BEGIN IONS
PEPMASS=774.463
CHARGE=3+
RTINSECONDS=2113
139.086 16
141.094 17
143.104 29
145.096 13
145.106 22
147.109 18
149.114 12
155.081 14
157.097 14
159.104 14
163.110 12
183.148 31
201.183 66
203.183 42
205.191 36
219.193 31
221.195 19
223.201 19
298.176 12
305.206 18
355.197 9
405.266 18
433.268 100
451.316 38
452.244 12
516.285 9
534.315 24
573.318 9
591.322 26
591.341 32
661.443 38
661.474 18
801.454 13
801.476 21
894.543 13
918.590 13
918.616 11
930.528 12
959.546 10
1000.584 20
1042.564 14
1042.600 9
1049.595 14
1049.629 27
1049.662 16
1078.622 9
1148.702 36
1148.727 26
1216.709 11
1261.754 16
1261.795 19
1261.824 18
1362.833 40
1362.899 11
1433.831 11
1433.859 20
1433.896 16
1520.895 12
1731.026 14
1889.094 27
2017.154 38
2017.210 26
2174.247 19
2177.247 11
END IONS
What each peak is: 451.316 = y1, 661.443 = y3, 918.616 = y5, 1049.629 = y6, 1148.702 = y7, 1261.795 = y8, 1362.833 = y9, 1433.896 = y10, 1520.895 = y11, 1731.026 = y13, 894.543 = y14 2+, 1889.094 = y15, 433.268 = b1, 534.315 = b2, 591.341 = b3, 801.476 = b5, 959.546 = b7, 573.318 = b3-H2O, 1042.600 = b8-H2O, 405.266 = a1, 298.176 = int PIS, 355.197 = int GPIS
Leading candidate: (+304.21)-QTGPISATLVMTRPIK(+304.21)
Probability correct: 99%
Modified residues: an iTRAQ 8-plex tag on the N-terminus and an iTRAQ 8-plex tag on K16 | Calculated monoisotopic mass: 2320.3762 Da | Matched intensity: 39% | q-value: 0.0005 | Precursor neutral mass: 2320.367 Da

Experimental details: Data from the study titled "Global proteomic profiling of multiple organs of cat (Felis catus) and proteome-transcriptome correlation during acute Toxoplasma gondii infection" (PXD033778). Species sampled: Felis catus. Conditions of this sample: time: 7 days post-infection. The protease here was trypsin. Spectrometer: TripleTOF 5600.